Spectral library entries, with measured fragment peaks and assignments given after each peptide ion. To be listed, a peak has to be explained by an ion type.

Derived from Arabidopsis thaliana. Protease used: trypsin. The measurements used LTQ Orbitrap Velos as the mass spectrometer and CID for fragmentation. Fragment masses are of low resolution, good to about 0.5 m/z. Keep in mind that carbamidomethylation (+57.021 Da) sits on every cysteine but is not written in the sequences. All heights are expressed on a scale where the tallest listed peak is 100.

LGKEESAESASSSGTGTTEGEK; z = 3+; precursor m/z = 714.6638
428.3 14 b(4)
545.6 26 b(11)^2+
557.4 14 b(5)
563.4 20 y(5)
570.8 19 y(12)^2+
580.0 30 b(12)-H2O^2+
623.4 56 b(13)-H2O^2+
660.7 29 b(14)^2+
664.4 39 y(6)
721.4 19 y(7)
822.5 50 y(8)
823.4 12 y(8) isotope
844.4 38 b(8)
845.5 13 b(8) isotope
861.5 35 y(9)-H2O
879.4 100 y(9)
880.5 32 y(9) isotope
931.4 14 b(9)
948.5 38 y(10)-H2O
949.6 17 y(10)-H2O isotope
966.5 58 y(10)
967.5 21 y(10) isotope
1053.6 26 y(11)
1054.6 14 y(11) isotope
1122.5 27 y(12)-H2O
1123.7 11 y(12)-H2O isotope
1140.6 22 y(12)
Est. probability: 0.99